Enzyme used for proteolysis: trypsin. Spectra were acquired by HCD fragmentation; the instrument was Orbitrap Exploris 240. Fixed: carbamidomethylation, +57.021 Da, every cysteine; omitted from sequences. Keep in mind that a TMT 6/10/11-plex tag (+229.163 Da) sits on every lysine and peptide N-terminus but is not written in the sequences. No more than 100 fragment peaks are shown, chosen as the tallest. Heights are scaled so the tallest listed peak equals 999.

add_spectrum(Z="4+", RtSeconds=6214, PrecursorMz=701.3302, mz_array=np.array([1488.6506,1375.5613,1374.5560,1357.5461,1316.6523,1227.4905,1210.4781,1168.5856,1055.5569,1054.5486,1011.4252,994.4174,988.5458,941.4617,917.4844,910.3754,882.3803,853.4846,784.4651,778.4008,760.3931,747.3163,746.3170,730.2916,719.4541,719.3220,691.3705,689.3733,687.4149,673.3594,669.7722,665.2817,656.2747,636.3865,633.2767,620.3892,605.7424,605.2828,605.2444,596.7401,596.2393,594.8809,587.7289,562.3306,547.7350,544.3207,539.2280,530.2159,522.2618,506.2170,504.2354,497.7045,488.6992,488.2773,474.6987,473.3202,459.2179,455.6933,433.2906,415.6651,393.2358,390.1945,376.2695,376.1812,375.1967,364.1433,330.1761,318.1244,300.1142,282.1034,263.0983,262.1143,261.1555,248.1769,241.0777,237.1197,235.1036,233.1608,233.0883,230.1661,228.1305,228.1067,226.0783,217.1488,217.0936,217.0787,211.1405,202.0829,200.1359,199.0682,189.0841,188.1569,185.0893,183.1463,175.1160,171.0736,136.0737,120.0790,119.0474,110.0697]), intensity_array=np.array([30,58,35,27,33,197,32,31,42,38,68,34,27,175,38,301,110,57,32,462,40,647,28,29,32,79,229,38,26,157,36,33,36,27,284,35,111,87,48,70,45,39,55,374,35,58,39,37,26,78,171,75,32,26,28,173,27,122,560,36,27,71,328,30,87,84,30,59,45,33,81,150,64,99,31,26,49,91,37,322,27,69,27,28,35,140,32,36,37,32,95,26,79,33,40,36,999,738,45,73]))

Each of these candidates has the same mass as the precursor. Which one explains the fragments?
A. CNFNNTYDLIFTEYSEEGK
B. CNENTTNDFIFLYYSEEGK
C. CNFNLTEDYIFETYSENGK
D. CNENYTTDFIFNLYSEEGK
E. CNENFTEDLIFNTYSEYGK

Best fit: D

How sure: 99%
What each peak is: 376.27 y1, 433.29 y2, 217.15 y2^2, 562.33 y3, 691.37 y4, 778.40 y5, 941.46 y6, 1054.55 y7, 1168.59 y8, 390.19 b1, 504.24 b2, 633.28 b3, 747.32 b4, 910.38 b5, 1011.43 b6, 1227.49 b8, 1374.56 b9, 544.32 y3-H2O, 673.36 y4-H2O, 760.39 y5-H2O, 730.29 b4-NH3, 1210.48 b8-NH3, 1357.55 b9-NH3, 605.28 a3, 719.32 a4, 882.38 a5, 189.08 internal TD-CO, 199.07 internal TD-H2O, 200.14 internal NL-CO, 217.08 internal TD, 228.13 internal NL, 233.16 internal FI-CO, 235.10 internal DF-CO, 261.16 internal FI, 262.11 internal FN, 263.10 internal DF, 300.11 internal TTD-H2O, 318.12 internal TTD, 364.14 internal TDF, 375.20 internal IFN, 376.18 internal DFI, 488.28 internal IFNL, 522.26 internal FIFN, 120.08 imm. F, 136.07 imm. Y, 230.17 tag ion, 1055.56 y7 iso1, 1375.56 b9 iso1